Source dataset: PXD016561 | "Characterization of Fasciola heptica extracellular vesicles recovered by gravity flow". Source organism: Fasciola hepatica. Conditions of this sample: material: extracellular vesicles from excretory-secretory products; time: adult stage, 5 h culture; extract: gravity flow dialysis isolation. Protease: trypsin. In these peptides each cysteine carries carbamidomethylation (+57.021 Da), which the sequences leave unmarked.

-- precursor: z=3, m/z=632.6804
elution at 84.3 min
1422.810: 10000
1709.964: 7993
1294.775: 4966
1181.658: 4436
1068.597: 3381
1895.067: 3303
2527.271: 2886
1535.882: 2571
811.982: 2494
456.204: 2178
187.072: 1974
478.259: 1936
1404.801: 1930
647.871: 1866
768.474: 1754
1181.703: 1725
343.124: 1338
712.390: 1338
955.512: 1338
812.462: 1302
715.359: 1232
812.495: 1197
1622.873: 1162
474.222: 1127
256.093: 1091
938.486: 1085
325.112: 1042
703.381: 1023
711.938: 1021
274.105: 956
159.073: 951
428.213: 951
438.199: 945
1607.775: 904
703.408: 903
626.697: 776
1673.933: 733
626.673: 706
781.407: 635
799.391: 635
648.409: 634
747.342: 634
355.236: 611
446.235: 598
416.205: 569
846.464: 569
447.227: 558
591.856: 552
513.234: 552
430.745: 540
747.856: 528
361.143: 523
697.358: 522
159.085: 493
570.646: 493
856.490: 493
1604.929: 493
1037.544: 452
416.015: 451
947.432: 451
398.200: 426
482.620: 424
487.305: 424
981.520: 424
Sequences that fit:
* DASSLQIIIPQNEVGRR - 99%
Modified residues: none
Elemental formula: C80H138N26O27
Protein: Rab GDP dissociation inhibitor (D915_001249, A0A4E0RG70)
Protein positions: 329-345
Taxon: Fasciola hepatica
Measured neutral mass: 1895.019 Da
Residues the ladder does not order: D1-A2, P10-E13, V14-R17
What each peak is: 159.073 a2, 187.072 b2, 256.093 b3-H2O, 274.105 b3, 343.124 b4-H2O, 355.236 LQI internal, 456.204 b5-H2O, 474.222 b5, 478.259 y8^2+, 487.305 y4, 626.673 precursor-H2O^3+, 647.871 y11^2+, 697.358 b7-H2O, 703.408 y12-NH3^2+, 712.390 y6-H2O, 715.359 b7, 811.982 y14^2+, 938.486 y8-NH3, 955.512 y8, 1068.597 y9, 1181.658 y10, 1294.775 y11, 1404.801 y12-H2O, 1422.810 y12, 1535.882 y13, 1604.929 y14-H2O, 1709.964 y15